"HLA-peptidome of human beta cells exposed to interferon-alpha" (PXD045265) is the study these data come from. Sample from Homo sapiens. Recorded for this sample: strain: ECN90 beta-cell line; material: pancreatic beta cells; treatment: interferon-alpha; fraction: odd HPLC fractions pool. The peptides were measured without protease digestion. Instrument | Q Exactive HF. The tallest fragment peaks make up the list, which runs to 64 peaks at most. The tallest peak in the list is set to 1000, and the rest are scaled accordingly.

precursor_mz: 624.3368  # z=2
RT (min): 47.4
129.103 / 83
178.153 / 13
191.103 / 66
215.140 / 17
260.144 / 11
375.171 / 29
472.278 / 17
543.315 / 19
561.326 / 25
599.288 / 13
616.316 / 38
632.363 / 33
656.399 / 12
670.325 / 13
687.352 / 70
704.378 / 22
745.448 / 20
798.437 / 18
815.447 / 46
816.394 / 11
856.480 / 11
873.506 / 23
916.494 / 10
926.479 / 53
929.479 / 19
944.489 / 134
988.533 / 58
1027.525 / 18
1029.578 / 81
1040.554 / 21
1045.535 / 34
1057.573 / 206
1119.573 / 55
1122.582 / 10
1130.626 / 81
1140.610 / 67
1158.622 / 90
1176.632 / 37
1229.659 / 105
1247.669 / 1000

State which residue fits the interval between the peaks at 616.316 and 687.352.
Peak-to-peak difference 71.036; matches alanine (A), residue mass 71.037.

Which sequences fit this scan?
- KMDQLAKELTA (near certain, 99%)

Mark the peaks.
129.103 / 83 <unknown>
178.153 / 13 <unknown>
191.103 / 66 <y2>
215.140 / 17 <internal LT>
260.144 / 11 <b2>
375.171 / 29 <b3>
472.278 / 17 <internal KELT>
543.315 / 19 <y5-H2O>
561.326 / 25 <y5>
599.288 / 13 <b5-NH3>
616.316 / 38 <b5>
632.363 / 33 <y6>
656.399 / 12 <unknown>
670.325 / 13 <b6-NH3>
687.352 / 70 <b6>
704.378 / 22 <unknown>
745.448 / 20 <y7>
798.437 / 18 <unknown>
815.447 / 46 <b7>
816.394 / 11 <unknown>
856.480 / 11 <y8-NH3>
873.506 / 23 <y8>
916.494 / 10 <a8>
926.479 / 53 <b8-H2O>
929.479 / 19 <unknown>
944.489 / 134 <b8>
988.533 / 58 <y9>
1027.525 / 18 <unknown>
1029.578 / 81 <a9>
1040.554 / 21 <b9-NH3>
1045.535 / 34 <unknown>
1057.573 / 206 <b9>
1119.573 / 55 <y10>
1122.582 / 10 <unknown>
1130.626 / 81 <a10>
1140.610 / 67 <b10-H2O>
1158.622 / 90 <b10>
1176.632 / 37 <unknown>
1229.659 / 105 <unknown>
1247.669 / 1000 <p>

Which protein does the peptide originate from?
Chromogranin-A (CHGA, P10645), residues 344 to 354.

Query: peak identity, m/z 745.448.
m/z 745.448: y7, the last 7 residues (LAKELTA), charge 1+.

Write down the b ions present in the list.
b2, b3, b5, b6, b7, b8, b9 and b10.

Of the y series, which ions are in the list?
y2, y5, y6, y7, y8, y9 and y10.